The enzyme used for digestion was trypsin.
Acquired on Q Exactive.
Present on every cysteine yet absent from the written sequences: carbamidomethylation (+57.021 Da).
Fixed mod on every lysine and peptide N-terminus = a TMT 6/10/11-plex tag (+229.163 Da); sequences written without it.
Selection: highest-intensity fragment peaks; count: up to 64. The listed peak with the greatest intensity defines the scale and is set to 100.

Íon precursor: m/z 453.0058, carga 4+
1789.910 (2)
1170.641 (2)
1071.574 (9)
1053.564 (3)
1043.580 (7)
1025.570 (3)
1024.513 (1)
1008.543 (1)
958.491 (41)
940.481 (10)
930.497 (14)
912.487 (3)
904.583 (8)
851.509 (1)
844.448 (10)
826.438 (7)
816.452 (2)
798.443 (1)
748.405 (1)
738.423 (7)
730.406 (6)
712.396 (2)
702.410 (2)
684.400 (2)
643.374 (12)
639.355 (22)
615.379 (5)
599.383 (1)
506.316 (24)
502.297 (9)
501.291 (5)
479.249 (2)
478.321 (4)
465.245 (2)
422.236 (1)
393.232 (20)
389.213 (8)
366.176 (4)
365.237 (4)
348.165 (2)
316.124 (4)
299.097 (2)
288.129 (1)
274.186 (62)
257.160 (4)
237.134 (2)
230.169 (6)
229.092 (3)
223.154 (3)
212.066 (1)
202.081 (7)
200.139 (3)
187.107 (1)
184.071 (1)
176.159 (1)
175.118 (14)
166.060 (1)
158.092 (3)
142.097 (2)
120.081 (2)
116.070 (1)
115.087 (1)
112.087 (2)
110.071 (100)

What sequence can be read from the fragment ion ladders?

Precursor: m/z 453.0058; charge: 4+; neutral mass: 1807.994 Da.

y series, read from the C-terminus, starting from water plus a proton (19.018):
y1 175.118: +156.100 = R
y2 274.186: +99.068 = V
y3 389.213: +115.027 = D
y4 502.297: +113.084 = L/I
y5 639.355: +137.058 = H
y6 738.423: +99.068 = V
y7 851.509: +113.086 = L/I
From the last y ion to the whole peptide (MH+): 957.49 = residues not identified by this step

The b ions, taken from the N-terminus, build up from a proton (1.007):
b1 393.232: +392.225 = Y with the terminal +229.16
b2 506.316: +113.084 = L/I
b3 643.374: +137.058 = H
b4 730.406: +87.032 = S
b5 844.448: +114.042 = N
b6 958.491: +114.043 = N
b7 1071.574: +113.083 = L/I
b8 1170.641: +99.067 = V

Result: YLHSNNIVHLDVR, 1807.990 Da (calculated). The ladders do not distinguish L from I.

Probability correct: 99%
Ions assigned: 110.071: immonium H, 274.186: y2+, 958.491: b6+, 506.316: b2+, 639.355: y5+, 393.232: b1+, 175.118: y1+, 930.497: a6+, 643.374: b3+, 844.448: b5+, 940.481: b6-H2O+, 502.297: y4+, 1071.574: b7+, 389.213: y3+, 738.423: y6+, 1043.580: a7+, 202.081: internal SN, 826.438: b5-H2O+, 230.169: tag ion, 730.406: b4+, 615.379: a3+, 478.321: a2+, 366.176: internal HLD, 316.124: internal SNN, 257.160: y2-NH3+, 365.237: a1+, 158.092: y1-NH3+, 229.092: internal NN, 1053.564: b7-H2O+, 712.396: b4-H2O+, 465.245: internal VHLD, 237.134: internal VH, 702.410: a4+, 1170.641: b8+, 816.452: a5+, 112.087: immonium R-NH3, 184.071: internal SN-H2O, 851.509: y7+